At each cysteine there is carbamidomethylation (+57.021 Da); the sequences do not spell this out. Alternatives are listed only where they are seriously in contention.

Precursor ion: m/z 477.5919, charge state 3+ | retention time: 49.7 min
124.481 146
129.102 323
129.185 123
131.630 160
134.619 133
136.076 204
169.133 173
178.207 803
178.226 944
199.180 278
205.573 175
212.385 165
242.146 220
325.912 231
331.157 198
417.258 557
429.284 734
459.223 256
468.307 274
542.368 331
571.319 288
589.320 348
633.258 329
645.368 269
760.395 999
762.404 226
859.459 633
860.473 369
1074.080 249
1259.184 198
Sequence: VSGSQIVDIDK(+114.04)R
Confidence: near certain
Could also be: n/a
Modified residues: a diglycine remnant of ubiquitin on K11; Chemical formula: C59H103N19O22; Mass error: +1.0 ppm; Matched intensity: 28%; Backbone bonds with an ion: 6 of 11; Protein's organism: Homo sapiens; Neutral mass: 1429.754 Da
What each peak is:
mz,ion
417.258,y(2)+
645.368,y(4)+
760.395,y(5)+
859.459,y(6)+
331.157,b(4)+
459.223,b(5)+

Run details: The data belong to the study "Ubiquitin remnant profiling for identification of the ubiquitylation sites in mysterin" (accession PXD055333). The origin of the sample is Homo sapiens. The sample: strain: HEK293T; material: cells; genotype: mysterin RING finger and ATPase mutant (H4014N/K2426A/K2775A) overexpression; extract: K-ε-GG ubiquitin remnant peptide enrichment. Digestion was done with trypsin. The instrument in this experiment was Orbitrap Fusion Lumos; ions were fragmented by HCD.